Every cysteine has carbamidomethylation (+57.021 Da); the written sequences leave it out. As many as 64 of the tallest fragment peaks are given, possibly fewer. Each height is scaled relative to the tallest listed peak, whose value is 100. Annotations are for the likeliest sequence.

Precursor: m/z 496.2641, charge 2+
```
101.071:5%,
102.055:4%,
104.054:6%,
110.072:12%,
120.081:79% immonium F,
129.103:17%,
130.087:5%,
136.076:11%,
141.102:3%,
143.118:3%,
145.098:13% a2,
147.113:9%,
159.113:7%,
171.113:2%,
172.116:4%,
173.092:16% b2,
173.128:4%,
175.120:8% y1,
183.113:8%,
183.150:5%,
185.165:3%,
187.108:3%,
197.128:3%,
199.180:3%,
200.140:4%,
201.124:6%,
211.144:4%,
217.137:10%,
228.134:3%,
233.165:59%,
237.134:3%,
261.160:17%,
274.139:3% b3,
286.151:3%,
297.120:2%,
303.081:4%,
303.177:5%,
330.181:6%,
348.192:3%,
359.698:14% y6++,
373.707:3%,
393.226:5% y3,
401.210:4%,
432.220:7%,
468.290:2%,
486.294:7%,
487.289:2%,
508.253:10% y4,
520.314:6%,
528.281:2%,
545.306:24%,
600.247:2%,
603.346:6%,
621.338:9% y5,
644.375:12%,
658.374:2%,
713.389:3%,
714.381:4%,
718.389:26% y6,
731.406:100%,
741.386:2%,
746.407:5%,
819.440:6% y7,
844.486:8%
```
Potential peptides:
  TATPLDAFR, probability 99%
Share of listed intensity explained: 30%
Cleavages seen: 6 of 8
Source protein: Glucose-fructose oxidoreductase domain-containing protein 1 (GFOD1, Q9NXC2)
Position in protein: 95-103
Taxon: Homo sapiens
Precursor neutral mass: 990.514 Da
Residues whose order the peaks leave open: T1-A2, A7-F8
Likely also present: FLSVLERQ/2 at m/z 496.28, with b2 261.160, y2 303.177, b3 348.192, y3 432.220, y4 545.306, y5 644.375, y6 731.406, y7 844.486

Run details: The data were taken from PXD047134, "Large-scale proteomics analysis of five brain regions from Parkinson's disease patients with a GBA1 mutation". This one is from Homo sapiens. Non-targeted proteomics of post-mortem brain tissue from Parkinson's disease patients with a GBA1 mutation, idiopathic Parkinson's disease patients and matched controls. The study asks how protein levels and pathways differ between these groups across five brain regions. Recorded for this sample: material: brain tissue; clinical group: idiopathic Parkinson's disease. Protease for the digest: trypsin. The peptide ions were fragmented by HCD; the mass spectrometer was Q Exactive HF.